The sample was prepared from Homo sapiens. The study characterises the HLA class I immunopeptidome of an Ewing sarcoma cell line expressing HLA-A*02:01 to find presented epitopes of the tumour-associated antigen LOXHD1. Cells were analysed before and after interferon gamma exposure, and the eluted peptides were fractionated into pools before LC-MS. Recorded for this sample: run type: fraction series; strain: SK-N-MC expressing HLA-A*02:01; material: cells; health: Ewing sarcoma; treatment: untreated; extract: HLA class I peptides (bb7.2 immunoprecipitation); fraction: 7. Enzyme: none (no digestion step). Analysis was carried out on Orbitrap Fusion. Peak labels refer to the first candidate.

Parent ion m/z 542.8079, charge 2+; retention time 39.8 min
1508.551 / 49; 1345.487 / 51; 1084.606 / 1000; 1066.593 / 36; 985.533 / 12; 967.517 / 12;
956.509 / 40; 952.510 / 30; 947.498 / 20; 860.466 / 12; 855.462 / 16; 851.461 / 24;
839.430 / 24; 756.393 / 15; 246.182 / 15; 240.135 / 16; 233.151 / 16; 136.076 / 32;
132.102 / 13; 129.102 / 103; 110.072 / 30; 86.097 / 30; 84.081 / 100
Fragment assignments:
mz,ion
1084.606,parent
84.081,immonium K-NH3
956.509,y8
136.076,immonium Y
839.430,b7
855.462,y7
756.393,y6
246.182,y2
967.517,b8
Likeliest peptide: KTVYFAEKV
Chance of being right: 90%
Share of listed intensity explained: 74%; Source protein: Cysteine-rich protein 2 (CRIP2, P52943); Observed mass: 1083.601 Da; Order taken from the database: Y4-E7